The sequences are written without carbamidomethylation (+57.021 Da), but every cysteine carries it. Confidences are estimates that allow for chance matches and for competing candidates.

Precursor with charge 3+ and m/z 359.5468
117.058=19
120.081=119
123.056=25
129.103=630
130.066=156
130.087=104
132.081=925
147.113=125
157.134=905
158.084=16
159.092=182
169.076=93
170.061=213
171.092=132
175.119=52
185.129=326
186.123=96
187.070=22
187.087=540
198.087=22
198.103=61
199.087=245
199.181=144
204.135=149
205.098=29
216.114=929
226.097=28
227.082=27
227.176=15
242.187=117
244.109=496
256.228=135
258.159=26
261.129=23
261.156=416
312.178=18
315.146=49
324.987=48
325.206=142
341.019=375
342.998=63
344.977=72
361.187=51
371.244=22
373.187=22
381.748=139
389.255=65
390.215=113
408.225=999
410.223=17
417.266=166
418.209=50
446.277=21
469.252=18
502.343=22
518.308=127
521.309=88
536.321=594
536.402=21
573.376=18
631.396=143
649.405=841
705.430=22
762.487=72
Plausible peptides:
1. GWALLKFGGK 0.99
Molecular formula: C53H81N13O11
Protein's organism: Homo sapiens
Neutral mass: 1075.619 Da
Order not fixed by the main ion series: G1-W2
Assignments:
| m/z | ion |
|---|---|
| 120.081 | immonium F |
| 129.103 | y1-H2O+ |
| 130.087 | y1-NH3+ |
| 147.113 | y1+ |
| 157.134 | internal AL-CO |
| 159.092 | immonium W |
| 185.129 | internal AL |
| 186.123 | y2-H2O+ |
| 199.181 | internal LL-CO |
| 204.135 | y2+ |
| 205.098 | internal FG |
| 216.114 | a2+ |
| 226.097 | b2-H2O+ |
| 227.176 | internal LL |
| 242.187 | internal LK |
| 244.109 | b2+ |
| 261.156 | y3+ |
| 315.146 | b3+ |
| 325.206 | y6++ |
| 381.748 | y7++ |
| 389.255 | internal LKF |
| 390.215 | y4-H2O+ |
| 408.225 | y4+ |
| 410.223 | b4-H2O+ |
| 417.266 | y8++ |
| 446.277 | internal LKFG |
| 502.343 | internal LLKF |
| 536.321 | y5+ |
| 649.405 | y6+ |
| 762.487 | y7+ |

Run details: Species: Homo sapiens. Enzyme: trypsin. Dissociation method: HCD.